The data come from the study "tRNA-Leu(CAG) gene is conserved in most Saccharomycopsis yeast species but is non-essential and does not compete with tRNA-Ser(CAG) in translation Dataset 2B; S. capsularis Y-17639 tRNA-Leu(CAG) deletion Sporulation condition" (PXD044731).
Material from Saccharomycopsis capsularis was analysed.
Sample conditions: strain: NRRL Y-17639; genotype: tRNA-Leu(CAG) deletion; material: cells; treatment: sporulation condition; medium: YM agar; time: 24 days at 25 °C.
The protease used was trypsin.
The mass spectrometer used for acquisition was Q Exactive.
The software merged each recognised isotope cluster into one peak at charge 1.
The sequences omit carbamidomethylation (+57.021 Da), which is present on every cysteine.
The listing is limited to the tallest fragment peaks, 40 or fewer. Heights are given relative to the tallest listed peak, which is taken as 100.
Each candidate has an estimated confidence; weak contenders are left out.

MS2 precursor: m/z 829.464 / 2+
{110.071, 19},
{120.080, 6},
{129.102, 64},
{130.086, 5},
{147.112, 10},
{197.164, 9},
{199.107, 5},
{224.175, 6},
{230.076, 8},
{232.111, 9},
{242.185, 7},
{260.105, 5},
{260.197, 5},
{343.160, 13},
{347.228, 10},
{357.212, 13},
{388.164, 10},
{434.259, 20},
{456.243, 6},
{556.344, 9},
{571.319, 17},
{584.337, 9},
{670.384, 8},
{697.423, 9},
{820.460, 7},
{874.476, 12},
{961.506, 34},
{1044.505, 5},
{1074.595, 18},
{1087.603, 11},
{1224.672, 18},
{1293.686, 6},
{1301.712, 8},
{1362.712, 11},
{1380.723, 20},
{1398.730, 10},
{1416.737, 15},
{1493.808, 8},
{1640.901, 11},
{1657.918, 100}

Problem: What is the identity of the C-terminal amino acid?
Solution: That is lysine (K).

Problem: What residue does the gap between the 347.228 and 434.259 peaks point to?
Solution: They sit 87.031 apart, and that matches serine (S) (residue mass 87.032).

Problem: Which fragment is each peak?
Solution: 129.10 -> y1-H2O; 130.09 -> y1-NH3; 147.11 -> y1; 224.18 -> b2-H2O; 242.19 -> b2; 343.16 -> int LDN; 347.23 -> y3; 357.21 -> b3; 434.26 -> y4; 456.24 -> int LDNI; 556.34 -> a5; 584.34 -> b5; 697.42 -> b6; 820.46 -> prec-H2O^2; 961.51 -> y9; 1074.60 -> y10; 1224.67 -> b11; 1293.69 -> b12-H2O; 1301.71 -> y12; 1398.73 -> y13-H2O; 1416.74 -> y13; 1493.81 -> b14-H2O; 1657.92 -> prec

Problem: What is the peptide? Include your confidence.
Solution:
* KLDNILLTSPESLSK - 85%

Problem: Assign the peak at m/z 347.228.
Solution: m/z 347.228 is labelled y3, which refers to the last 3 residues (LSK), charge 1+.

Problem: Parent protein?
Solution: Serine/threonine protein kinase (DASC09_062110, A0AAV5QWS0, Saccharomycopsis crataegensis), residues 307 to 321.